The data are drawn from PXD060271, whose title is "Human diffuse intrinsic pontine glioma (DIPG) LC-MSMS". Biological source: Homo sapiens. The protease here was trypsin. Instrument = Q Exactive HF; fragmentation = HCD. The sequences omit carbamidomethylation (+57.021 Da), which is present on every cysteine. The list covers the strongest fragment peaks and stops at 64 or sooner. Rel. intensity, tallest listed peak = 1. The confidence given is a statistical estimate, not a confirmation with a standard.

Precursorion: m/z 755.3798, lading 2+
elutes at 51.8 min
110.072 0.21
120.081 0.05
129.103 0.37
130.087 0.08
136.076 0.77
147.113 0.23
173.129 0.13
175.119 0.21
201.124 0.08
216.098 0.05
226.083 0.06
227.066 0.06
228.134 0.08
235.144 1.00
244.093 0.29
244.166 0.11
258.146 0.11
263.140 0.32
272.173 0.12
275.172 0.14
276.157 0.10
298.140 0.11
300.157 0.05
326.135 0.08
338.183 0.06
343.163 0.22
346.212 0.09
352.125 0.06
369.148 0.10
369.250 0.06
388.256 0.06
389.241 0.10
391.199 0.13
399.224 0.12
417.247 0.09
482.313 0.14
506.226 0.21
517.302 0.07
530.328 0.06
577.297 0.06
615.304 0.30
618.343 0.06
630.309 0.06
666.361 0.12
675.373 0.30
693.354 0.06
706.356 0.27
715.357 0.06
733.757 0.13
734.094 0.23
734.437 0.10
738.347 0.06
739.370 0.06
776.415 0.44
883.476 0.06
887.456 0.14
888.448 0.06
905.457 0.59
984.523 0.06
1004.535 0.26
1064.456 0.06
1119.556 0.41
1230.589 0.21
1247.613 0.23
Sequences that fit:
1. YVQDVETGTQLEK: 99%
Modifications: none
Elemental formula: C65H104N16O25
Theoretical neutral mass: 1508.7359 Da
Protein: Staphylococcal nuclease domain-containing protein 1 (SND1, Q7KZF4)
Position in protein: 697-709
Taxon: Homo sapiens
Precursor neutral mass: 1508.745 Da
Stretches of unproven order: Y1-V2
Identified fragments:
110.072 0.21 <?>
120.081 0.05 <?>
129.103 0.37 <y1-H2O>
130.087 0.08 <y1-NH3>
136.076 0.77 <Imm-Y>
147.113 0.23 <y1>
173.129 0.13 <?>
175.119 0.21 <?>
201.124 0.08 <?>
216.098 0.05 <int(QD-CO)>
226.083 0.06 <?>
227.066 0.06 <?>
228.134 0.08 <int(VQ)>
235.144 1.00 <a2>
244.093 0.29 <int(QD)>
244.166 0.11 <?>
258.146 0.11 <y2-H2O>
263.140 0.32 <b2>
272.173 0.12 <?>
275.172 0.14 <?>
276.157 0.10 <y2>
298.140 0.11 <?>
300.157 0.05 <?>
326.135 0.08 <?>
338.183 0.06 <y6++>
343.163 0.22 <int(VQD)>
346.212 0.09 <?>
352.125 0.06 <?>
369.148 0.10 <?>
369.250 0.06 <?>
388.256 0.06 <?>
389.241 0.10 <y3>
391.199 0.13 <b3>
399.224 0.12 <?>
417.247 0.09 <?>
482.313 0.14 <?>
506.226 0.21 <b4>
517.302 0.07 <y4>
530.328 0.06 <?>
577.297 0.06 <?>
615.304 0.30 <y11-H2O++>
618.343 0.06 <y5>
630.309 0.06 <?>
666.361 0.12 <?>
675.373 0.30 <y6>
693.354 0.06 <?>
706.356 0.27 <?>
715.357 0.06 <?>
733.757 0.13 <?>
734.094 0.23 <?>
734.437 0.10 <?>
738.347 0.06 <?>
739.370 0.06 <?>
776.415 0.44 <y7>
883.476 0.06 <?>
887.456 0.14 <y8-H2O>
888.448 0.06 <?>
905.457 0.59 <y8>
984.523 0.06 <?>
1004.535 0.26 <y9>
1064.456 0.06 <?>
1119.556 0.41 <y10>
1230.589 0.21 <y11-NH3>
1247.613 0.23 <y11>